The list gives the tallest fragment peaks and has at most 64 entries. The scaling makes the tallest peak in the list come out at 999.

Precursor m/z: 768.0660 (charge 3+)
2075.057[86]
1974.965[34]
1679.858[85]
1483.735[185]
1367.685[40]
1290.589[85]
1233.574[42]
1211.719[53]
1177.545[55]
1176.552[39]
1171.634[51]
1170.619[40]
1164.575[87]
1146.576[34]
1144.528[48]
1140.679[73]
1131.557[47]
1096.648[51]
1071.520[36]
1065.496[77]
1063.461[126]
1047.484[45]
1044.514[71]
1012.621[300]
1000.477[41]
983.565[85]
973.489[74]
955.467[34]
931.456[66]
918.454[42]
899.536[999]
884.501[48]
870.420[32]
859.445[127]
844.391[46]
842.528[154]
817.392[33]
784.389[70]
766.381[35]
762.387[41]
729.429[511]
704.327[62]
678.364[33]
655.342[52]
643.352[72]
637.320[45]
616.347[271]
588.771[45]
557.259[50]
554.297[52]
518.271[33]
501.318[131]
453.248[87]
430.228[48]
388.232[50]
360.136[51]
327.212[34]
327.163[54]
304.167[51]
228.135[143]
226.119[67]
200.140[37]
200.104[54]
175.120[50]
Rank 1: INPQTTEFC[+57.0215]AQLGIIDINVR
ID confidence: 99%
Next best: none
PTMs: carbamidomethylation on C9 | Formula: C100H164N28O32S | Precursor mass error: -1.1 ppm | Bond coverage: 15 of 19 | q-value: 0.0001 | Observed mass: 2301.176 Da | Order taken from the database: I1-N2, P3-Q4, G13-I14, N18-V19
Peak assignments:
- y1, 175.120
- int(AQ), 200.104
- a2, 200.140
- int(PQ), 226.119
- b2, 228.135
- int(C[+57.0215]AQ), 360.136
- y3, 388.232
- b4, 453.248
- y4, 501.318
- b5, 554.297
- int(PQTTE), 557.259
- y5, 616.347
- b6, 655.342
- int(PQTTEF), 704.327
- y6, 729.429
- b7-18, 766.381
- b7, 784.389
- y8, 899.536
- b8, 931.456
- y9, 1012.621
- y10, 1140.679
- y11, 1211.719
- b11, 1290.589
- y18, 2075.057

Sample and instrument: Sample organism: Homo sapiens. Digest: trypsin. Acquisition instrument: Orbitrap Exploris 480. Multiply charged fragments may be listed at their singly charged m/z, since the data were charge-deconvoluted.